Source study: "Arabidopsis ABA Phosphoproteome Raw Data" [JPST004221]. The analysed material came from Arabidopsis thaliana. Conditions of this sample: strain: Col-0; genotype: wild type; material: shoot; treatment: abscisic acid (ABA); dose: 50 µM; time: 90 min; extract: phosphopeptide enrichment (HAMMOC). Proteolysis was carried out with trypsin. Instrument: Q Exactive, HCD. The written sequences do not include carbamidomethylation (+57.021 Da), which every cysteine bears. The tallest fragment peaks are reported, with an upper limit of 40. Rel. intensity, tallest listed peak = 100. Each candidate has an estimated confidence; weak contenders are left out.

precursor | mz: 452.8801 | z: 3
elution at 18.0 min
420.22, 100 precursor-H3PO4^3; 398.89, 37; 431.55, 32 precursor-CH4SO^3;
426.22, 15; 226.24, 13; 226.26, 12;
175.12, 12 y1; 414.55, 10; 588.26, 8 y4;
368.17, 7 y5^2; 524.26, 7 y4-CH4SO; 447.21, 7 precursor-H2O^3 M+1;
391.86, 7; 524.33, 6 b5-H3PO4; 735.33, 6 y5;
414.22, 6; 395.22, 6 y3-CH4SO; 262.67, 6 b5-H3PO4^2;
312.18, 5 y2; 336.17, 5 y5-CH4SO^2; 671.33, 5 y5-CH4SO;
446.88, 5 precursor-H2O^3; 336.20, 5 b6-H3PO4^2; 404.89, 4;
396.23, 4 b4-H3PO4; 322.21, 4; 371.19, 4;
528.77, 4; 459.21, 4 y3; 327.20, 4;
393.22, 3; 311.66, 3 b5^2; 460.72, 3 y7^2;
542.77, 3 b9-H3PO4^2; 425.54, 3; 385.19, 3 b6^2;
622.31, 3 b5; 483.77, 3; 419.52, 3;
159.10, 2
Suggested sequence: IRS(+79.97)GKFEM(+15.99)HR (secure)
PTMs: phosphorylation on S3 and oxidation on M8; Formula: C54H90N19O18PS; Calculated monoisotopic mass: 1355.6170 Da; Matched intensity: 65%; Protein: Protein ENHANCED DISEASE RESISTANCE 4 (EDR4, Q9FHK4); Residues: 279-288; Species: Arabidopsis thaliana; Observed mass: 1355.618 Da; Order not fixed by the main ion series: I1-S3, G4-K5